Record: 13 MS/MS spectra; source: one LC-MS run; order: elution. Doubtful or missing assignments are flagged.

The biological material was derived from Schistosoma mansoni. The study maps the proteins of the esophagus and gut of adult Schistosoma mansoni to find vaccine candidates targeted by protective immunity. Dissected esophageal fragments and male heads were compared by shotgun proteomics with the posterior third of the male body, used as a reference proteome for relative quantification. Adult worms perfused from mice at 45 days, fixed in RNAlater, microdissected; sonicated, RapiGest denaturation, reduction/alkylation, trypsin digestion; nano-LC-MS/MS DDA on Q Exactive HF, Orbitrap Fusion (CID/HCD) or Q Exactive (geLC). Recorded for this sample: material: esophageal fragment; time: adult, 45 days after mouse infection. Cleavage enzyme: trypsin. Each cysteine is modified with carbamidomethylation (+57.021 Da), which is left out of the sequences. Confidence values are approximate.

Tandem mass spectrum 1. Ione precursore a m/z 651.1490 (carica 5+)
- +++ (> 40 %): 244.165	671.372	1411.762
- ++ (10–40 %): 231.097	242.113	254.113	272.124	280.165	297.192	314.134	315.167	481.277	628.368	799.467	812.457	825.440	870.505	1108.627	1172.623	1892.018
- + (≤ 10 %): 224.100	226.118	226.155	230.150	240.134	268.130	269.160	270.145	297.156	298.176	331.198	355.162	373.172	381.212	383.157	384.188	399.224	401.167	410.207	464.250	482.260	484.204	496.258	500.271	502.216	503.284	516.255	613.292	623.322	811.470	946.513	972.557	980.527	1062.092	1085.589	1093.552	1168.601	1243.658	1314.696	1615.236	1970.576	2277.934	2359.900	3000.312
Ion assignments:
244.165 → y2 +PK
503.284 → y5 +AST
671.372 → y7 +PA
799.467 → y8 +K
870.505 → y9 +A
1085.589 → y11 +NT
1172.623 → y12 +S
1243.658 → y13 +A
1314.696 → y14 +A
1411.762 → y15 +P
1892.018 → y20
946.513 → y20 2+
315.167 → b4
226.155 → y2-H2O
297.156 → b4-H2O
384.188 → b5-H2O
230.150 → int(TK)
231.097 → int(TE)
240.134 → int(PAA)
280.165 → int(PTV-H2O)
297.192 → int(PAK)
298.176 → int(PTV)
331.198 → int(TTK)
399.224 → int(PTVT)
481.277 → int(PSPAK)
500.271 → int(PTVTT)
628.368 → int(PTVTTK)
Likeliest peptide: AAATSTTEPTVTTKPSPAKPAASNTAKPAASTPK
Conf.: highly likely
Close rivals: nothing close
Intensity explained: 64% | Bond coverage: 12 of 33 | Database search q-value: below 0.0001 | Observed mass: 3250.709 Da

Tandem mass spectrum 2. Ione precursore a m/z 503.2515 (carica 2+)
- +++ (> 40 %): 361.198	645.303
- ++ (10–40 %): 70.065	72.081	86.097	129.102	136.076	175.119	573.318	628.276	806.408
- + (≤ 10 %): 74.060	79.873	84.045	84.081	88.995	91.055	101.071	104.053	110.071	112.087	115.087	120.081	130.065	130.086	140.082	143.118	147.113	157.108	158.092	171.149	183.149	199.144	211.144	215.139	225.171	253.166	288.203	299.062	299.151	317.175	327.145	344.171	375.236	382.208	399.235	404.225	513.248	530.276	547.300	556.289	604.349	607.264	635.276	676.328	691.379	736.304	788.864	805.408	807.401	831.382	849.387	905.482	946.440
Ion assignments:
175.119 → y1 +R
361.198 → y2 +W
607.264 → y4 +MD
736.304 → y5 +E
849.387 → y6 +L
399.235 → b3 +RLE
530.276 → b4 +M
645.303 → b5 +D
831.382 → b6 +W
157.108 → y1-H2O
158.092 → y1-NH3
344.171 → y2-NH3
253.166 → b2-NH3
382.208 → b3-NH3
513.248 → b4-NH3
628.276 → b5-NH3
84.045 → E-H2O immonium
86.097 → L/I immonium
104.053 → M immonium
112.087 → R-NH3 immonium
Likeliest peptide: RLEMDWR
Conf.: almost certain
Close rivals: nothing close
Intensity explained: 57% | Bond coverage: 6 of 6 | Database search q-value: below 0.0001 | Observed mass: 1004.488 Da

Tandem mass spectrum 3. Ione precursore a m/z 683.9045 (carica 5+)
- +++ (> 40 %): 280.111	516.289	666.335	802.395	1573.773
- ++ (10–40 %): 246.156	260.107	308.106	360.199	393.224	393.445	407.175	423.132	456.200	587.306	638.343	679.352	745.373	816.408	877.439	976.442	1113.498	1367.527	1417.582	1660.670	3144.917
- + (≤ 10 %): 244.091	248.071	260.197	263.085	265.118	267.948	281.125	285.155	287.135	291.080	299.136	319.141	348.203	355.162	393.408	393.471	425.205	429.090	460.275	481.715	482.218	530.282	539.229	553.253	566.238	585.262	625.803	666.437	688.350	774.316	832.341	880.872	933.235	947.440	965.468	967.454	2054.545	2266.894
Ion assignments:
360.199 → y3 +GQR
516.289 → y5 +GV
679.352 → y6 +Y
816.408 → y7 +H
976.442 → y8 +C
1113.498 → y9 +H
1417.582 → y12 +GSC
1660.670 → y14 +NE
319.141 → b3 +NGF
456.200 → b4 +H
553.253 → b5 +P
666.335 → b6 +I
877.439 → b8 +PN
625.803 → b12 2+
745.373 → b7-H2O
947.440 → b9-NH3
638.343 → a6
244.091 → int(NE)
248.071 → int(SC)
260.107 → int(VC)
280.111 → int(CF-CO)
281.125 → int(PNS-H2O)
285.155 → int(NAV)
287.135 → int(TNA)
299.136 → int(PNS)
308.106 → int(CF)
348.203 → int(HPI)
407.175 → int(VCF)
585.262 → int(PNSTNA)
Likeliest peptide: NGFHPIPNSTNAVCFVNEGSCHCHYGVGQR
Conf.: highly likely
Close rivals: nothing close
Intensity explained: 56% | Bond coverage: 14 of 29 | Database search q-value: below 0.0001 | Protein's organism: Schistosoma mansoni | Observed mass: 3414.486 Da

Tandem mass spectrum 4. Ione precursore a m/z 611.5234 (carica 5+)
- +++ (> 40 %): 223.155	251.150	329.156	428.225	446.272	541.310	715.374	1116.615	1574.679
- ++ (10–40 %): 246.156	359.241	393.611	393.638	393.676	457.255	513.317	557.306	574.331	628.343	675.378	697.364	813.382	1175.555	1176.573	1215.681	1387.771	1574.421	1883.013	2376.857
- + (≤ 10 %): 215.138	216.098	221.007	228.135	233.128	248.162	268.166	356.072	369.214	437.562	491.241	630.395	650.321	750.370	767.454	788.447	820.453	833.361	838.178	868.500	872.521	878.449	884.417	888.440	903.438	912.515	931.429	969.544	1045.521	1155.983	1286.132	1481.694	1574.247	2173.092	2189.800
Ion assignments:
246.156 → y2 +AR
359.241 → y3 +I
446.272 → y4 +S
574.331 → y5 +Q
675.378 → y6 +T
1175.555 → y11
878.449 → y16 2+
329.156 → b3 +RGD
428.225 → b4 +V
541.310 → b5 +L
628.343 → b6 +S
715.374 → b7 +S
557.306 → y5-NH3
697.364 → b7-H2O
513.317 → a5
216.098 → int(QS)
Likeliest peptide: RGDVLSSWAGIRPLVRDPNSSDTQSIAR
Conf.: highly likely
Close rivals: nothing close
Intensity explained: 46% | Bond coverage: 12 of 27 | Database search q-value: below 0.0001 | Observed mass: 3052.581 Da
Likely co-fragmented peptide: HLPVATVFTTHATLLGR (3+), giving b2 251.150, y6 630.395, y7 767.454, y8 868.500, y9 969.544, y10 1116.615, y11 1215.681, y13 1387.771

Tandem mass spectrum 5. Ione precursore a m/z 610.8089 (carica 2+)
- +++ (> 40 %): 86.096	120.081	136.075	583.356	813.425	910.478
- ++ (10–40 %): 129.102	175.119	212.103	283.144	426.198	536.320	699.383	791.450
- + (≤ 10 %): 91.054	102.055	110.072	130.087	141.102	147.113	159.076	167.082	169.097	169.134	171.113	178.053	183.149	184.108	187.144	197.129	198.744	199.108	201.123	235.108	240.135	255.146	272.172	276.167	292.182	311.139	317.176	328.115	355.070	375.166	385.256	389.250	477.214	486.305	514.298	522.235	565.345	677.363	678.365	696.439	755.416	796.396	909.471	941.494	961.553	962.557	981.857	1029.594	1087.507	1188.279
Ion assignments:
175.119 → y1 +R
276.167 → y2 +T
389.250 → y3 +L
536.320 → y4 +F
699.383 → y5 +Y
813.425 → y6 +N
910.478 → y7 +P
311.139 → b2 +FY
522.235 → b4 +PN
796.396 → y6-NH3
283.144 → a2
184.108 → int(PN-CO)
212.103 → int(PN)
375.166 → int(YPN)
86.096 → L/I immonium
120.081 → F immonium
136.075 → Y immonium
Likeliest peptide: FYPNYFLTR
Conf.: almost certain
Close rivals: nothing close
Intensity explained: 65% | Bond coverage: 7 of 8 | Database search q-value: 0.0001 | Protein's organism: Schistosoma mansoni | Observed mass: 1219.603 Da
Likely co-fragmented peptide: VDPAAADYSDEIPTLPR (3+), giving y2 272.172, y3 385.256, y4 486.305, y5 583.356, y6 696.439

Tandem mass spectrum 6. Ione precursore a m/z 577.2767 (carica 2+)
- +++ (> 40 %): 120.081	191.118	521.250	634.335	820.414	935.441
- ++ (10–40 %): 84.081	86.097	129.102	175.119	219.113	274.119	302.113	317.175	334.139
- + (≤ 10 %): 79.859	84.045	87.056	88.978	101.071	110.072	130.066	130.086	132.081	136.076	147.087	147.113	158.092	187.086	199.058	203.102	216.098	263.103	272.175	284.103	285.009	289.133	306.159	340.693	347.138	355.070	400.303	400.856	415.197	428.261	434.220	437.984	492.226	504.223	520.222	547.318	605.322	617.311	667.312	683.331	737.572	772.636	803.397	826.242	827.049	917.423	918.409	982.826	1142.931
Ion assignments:
175.119 → y1 +R
306.159 → y2 +M
434.220 → y3 +Q
521.250 → y4 +S
634.335 → y5 +L
820.414 → y6 +W
935.441 → y7 +D
219.113 → b2 +AF
334.139 → b3 +D
520.222 → b4 +W
158.092 → y1-NH3
289.133 → y2-NH3
504.223 → y4-NH3
617.311 → y5-NH3
917.423 → y7-H2O
918.409 → y7-NH3
191.118 → a2
492.226 → a4
216.098 → int(SQ)
263.103 → int(FD)
274.119 → int(DW-CO)
302.113 → int(DW)
347.138 → int(SQM)
415.197 → int(DWL)
84.045 → Q-NH3 immonium
86.097 → L/I immonium
101.071 → Q immonium
120.081 → F immonium
Likeliest peptide: AFDWLSQMR
Conf.: almost certain
Close rivals: nothing close
Intensity explained: 81% | Bond coverage: 7 of 8 | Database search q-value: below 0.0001 | Observed mass: 1152.539 Da

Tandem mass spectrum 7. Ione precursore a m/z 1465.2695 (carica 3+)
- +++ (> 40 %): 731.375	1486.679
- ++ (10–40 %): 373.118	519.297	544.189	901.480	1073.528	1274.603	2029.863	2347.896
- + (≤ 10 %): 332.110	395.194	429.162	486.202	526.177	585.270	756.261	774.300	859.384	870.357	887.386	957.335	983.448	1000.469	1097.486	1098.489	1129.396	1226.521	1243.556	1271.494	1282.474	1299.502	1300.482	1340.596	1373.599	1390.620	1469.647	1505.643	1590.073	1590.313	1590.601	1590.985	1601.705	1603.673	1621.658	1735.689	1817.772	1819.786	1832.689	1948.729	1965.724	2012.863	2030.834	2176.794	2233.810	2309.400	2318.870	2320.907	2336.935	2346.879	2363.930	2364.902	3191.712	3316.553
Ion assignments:
519.297 → y4
731.375 → y6 +PD
901.480 → y8 +GI
1073.528 → y10 +GD
1274.603 → y12 +SN
1486.679 → y14 +PD
1601.705 → y15 +D
1817.772 → y17 +SE
2029.863 → y19 +PD
774.300 → b7
887.386 → b8 +I
1000.469 → b9 +L
1243.556 → b11 +NE
1390.620 → b12 +F
1505.643 → b13 +D
1735.689 → b15 +DD
1469.647 → y14-NH3
870.357 → b8-NH3
983.448 → b9-NH3
1097.486 → b10-NH3
1226.521 → b11-NH3
1373.599 → b12-NH3
1948.729 → b17-NH3
2176.794 → b19-H2O
2233.810 → b20-H2O
2347.896 → b21-NH3
859.384 → a8
332.110 → int(DSE)
373.118 → int(PDC)
429.162 → int(PDSE)
486.202 → int(IPDC)
544.189 → int(PDSED)
585.270 → int(PDCIV)
1098.489 → b10-NH3 M+1
Likeliest peptide: QDSDRDGILNEFDDDDDNDGIPDSEDPDSNGDGIPDCIVK
Conf.: highly likely
Close rivals: nothing close
Intensity explained: 79% | Bond coverage: 16 of 39 | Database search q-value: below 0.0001 | Observed mass: 4392.787 Da

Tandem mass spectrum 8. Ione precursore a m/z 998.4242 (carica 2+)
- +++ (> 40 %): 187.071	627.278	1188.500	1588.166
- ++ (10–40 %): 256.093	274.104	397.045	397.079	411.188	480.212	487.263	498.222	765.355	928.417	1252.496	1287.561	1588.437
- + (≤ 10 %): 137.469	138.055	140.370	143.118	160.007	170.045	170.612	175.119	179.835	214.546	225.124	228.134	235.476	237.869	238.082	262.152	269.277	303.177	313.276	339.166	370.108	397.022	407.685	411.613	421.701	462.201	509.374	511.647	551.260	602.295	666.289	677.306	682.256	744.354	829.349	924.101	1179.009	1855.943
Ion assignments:
175.119 → y1 +R
303.177 → y2 +Q
551.260 → y4 +TM(ox)
666.289 → y5 +D
829.349 → y6 +Y
1252.496 → y9 +MEY
225.124 → b2 +(pyro)-QI
411.188 → b4 +GE
498.222 → b5 +S
744.354 → b7 +FV
487.263 → y4-CH4SO
765.355 → y6-CH4SO
928.417 → y7-CH4SO
1188.500 → y9-CH4SO
1287.561 → y10-CH4SO
480.212 → b5-H2O
627.278 → b6-H2O
256.093 → int(GES-H2O)
274.104 → int(GES)
Likeliest peptide: (pyro)-QIGESFVMEYYDTM(ox)QR
Conf.: almost certain
Close rivals: nothing close
Intensity explained: 54% | Bond coverage: 9 of 15 | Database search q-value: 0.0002 | Protein's organism: Schistosoma mansoni | Observed mass: 1994.834 Da

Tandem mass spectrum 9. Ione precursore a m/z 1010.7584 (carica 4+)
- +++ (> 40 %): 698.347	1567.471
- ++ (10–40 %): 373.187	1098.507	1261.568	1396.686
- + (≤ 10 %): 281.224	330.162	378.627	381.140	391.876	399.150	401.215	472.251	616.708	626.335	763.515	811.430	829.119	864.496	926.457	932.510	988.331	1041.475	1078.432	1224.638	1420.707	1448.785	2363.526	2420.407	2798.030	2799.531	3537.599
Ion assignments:
401.215 → y3 +PER
472.251 → y4 +A
698.347 → y6 +PE
811.430 → y7 +I
926.457 → y8 +D
1041.475 → y9 +D
1098.507 → y10 +G
1261.568 → y11 +Y
932.510 → b8
373.187 → int(PFQ)
Likeliest peptide: LKYEDAIVYLNNLGITKEDLTPFQYGDDIPEAPER
Conf.: highly likely
Close rivals: nothing close
Intensity explained: 51% | Bond coverage: 9 of 34 | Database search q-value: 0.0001 | Protein's organism: Schistosoma mansoni | Observed mass: 4039.004 Da

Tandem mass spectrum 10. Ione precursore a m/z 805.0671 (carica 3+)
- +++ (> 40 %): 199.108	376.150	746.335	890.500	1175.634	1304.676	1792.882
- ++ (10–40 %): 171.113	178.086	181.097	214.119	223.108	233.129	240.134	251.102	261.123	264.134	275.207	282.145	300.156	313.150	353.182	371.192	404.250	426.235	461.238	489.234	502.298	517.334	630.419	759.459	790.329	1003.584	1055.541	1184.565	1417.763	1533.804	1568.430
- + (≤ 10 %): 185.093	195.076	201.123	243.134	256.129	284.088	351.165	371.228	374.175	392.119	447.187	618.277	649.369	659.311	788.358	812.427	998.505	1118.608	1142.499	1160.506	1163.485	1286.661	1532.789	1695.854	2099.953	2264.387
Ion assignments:
275.207 → y2 +KK
404.250 → y3 +E
517.334 → y4 +L
630.419 → y5 +L
759.459 → y6 +E
890.500 → y7 +M
1003.584 → y8 +I
502.298 → y8 2+
1118.608 → y9 +D
1175.634 → y10 +G
1304.676 → y11 +E
1417.763 → y12 +I
1532.789 → y13 +D
1695.854 → y14 +Y
251.102 → b2 +YS
371.228 → y6-H2O 2+
1286.661 → y11-H2O
223.108 → a2
171.113 → int(PT-CO)
181.097 → int(PT-H2O)
185.093 → int(SP)
199.108 → int(PT)
233.129 → int(PY-CO)
243.134 → int(IE)
261.123 → int(PY)
282.145 → int(PTT-H2O)
300.156 → int(PTT)
371.192 → int(PTTA)
374.175 → int(IME)
376.150 → int(PYD)
447.187 → int(APYD)
489.234 → int(PYDI)
618.277 → int(PYDIE)
Likeliest peptide: YSPTTAPYDIEGDIMELLEKK
Conf.: almost certain
Close rivals: nothing close
Intensity explained: 63% | Bond coverage: 14 of 20 | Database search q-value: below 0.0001 | Observed mass: 2412.179 Da

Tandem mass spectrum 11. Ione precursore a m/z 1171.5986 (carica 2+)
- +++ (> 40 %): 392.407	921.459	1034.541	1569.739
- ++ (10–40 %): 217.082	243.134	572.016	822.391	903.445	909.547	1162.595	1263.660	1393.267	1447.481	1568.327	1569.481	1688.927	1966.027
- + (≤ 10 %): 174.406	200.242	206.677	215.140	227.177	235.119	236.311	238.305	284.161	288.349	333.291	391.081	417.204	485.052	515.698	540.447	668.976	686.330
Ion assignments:
235.119 → b2 +HP
822.391 → b7
921.459 → b8 +V
1034.541 → b9 +L
1162.595 → b10 +Q
1263.660 → b11 +T
217.082 → y2-H2O
903.445 → b8-H2O
Likeliest peptide: HPNLCTVVLQTSETTVTLIES
Conf.: highly likely
Close rivals: nothing close
Intensity explained: 34% | Bond coverage: 6 of 20 | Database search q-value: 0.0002 | Observed mass: 2341.183 Da

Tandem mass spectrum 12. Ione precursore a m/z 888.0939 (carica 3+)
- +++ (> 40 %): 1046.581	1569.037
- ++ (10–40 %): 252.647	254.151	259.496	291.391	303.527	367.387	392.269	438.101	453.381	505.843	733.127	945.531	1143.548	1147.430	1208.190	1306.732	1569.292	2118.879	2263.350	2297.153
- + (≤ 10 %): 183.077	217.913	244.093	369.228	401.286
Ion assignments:
401.286 → y3 +ILR
945.531 → y8
1046.581 → y9 +T
1306.732 → y11 +FL
Likeliest peptide: SACNEYFPMANAFLTTSQIDILR
Conf.: about even
Close rivals: nothing close
Observed mass: 2661.260 Da

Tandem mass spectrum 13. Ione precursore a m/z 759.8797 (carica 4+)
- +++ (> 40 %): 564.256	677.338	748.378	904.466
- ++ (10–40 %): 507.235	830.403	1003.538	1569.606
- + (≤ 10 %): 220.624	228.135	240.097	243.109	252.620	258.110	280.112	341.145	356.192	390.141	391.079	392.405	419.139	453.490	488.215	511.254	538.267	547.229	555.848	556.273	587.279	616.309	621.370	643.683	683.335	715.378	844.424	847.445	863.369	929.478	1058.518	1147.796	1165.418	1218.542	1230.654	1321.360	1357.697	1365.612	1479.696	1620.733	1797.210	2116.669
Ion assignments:
507.235 → y4
564.256 → y5 +G
677.338 → y6 +I
748.378 → y7 +A
847.445 → y8 +V
904.466 → y9 +G
1003.538 → y10 +V
1230.654 → y12 +NL
683.335 → b6
830.403 → b7 +F
929.478 → b8 +V
1058.518 → b9 +E
1218.542 → b10 +C
1365.612 → b11 +F
547.229 → y5-NH3
228.135 → int(NL)
240.097 → int(EQ-H2O)
243.109 → int(QN)
258.110 → int(EQ)
341.145 → int(PDQ)
356.192 → int(QNL)
390.141 → int(GCAT)
488.215 → int(PDQF)
587.279 → int(PDQFV)
Likeliest peptide: DVKPDQFVECFIAEQNLVGVAIGCATR
Conf.: almost certain
Close rivals: nothing close
Intensity explained: 77% | Bond coverage: 14 of 26 | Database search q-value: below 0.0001 | Observed mass: 3035.490 Da